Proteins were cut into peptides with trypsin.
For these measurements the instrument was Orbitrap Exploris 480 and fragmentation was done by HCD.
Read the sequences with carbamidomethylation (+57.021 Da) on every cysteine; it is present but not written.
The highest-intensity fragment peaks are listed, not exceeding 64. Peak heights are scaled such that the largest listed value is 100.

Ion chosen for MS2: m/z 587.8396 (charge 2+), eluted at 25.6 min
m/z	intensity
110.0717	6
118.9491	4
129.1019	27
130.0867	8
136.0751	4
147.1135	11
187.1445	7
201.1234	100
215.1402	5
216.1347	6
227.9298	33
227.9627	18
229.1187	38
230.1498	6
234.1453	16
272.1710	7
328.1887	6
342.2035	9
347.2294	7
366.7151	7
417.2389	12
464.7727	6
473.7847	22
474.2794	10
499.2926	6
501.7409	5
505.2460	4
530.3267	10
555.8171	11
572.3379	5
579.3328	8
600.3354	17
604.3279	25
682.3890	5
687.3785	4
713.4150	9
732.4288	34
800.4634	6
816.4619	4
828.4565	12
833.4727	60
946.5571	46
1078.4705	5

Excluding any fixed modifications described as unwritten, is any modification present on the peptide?
Nope.

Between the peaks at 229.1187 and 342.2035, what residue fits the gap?
Between the peaks lies a gap of 113.0848, matching leucine or isoleucine (L/I), for which the residue mass is 113.0841.

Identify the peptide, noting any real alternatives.
1. DILTKEQISK (99%)

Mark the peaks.
129.1019 is y_1-H2O; 130.0867 is y_1-NH3; 147.1135 is y_1; 187.1445 is LT-CO internal; 201.1234 is a_2; 215.1402 is LT internal; 216.1347 is y_2-H2O; 229.1187 is b_2; 230.1498 is TK internal; 234.1453 is y_2; 342.2035 is b_3; 347.2294 is y_3; 366.7151 is y_6(2+); 417.2389 is y_7(2+); 464.7727 is y_8-H2O(2+); 473.7847 is y_8(2+); 530.3267 is y_9(2+); 579.3328 is p-NH3(2+); 604.3279 is y_5; 682.3890 is b_6-H2O; 732.4288 is y_6; 816.4619 is y_7-NH3; 828.4565 is b_7; 833.4727 is y_7; 946.5571 is y_8

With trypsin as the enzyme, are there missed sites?
1, namely after K5.

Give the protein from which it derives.
Prenylcysteine oxidase 1 (Pcyox1, Q9CQF9, Mus musculus), residues 411 to 420.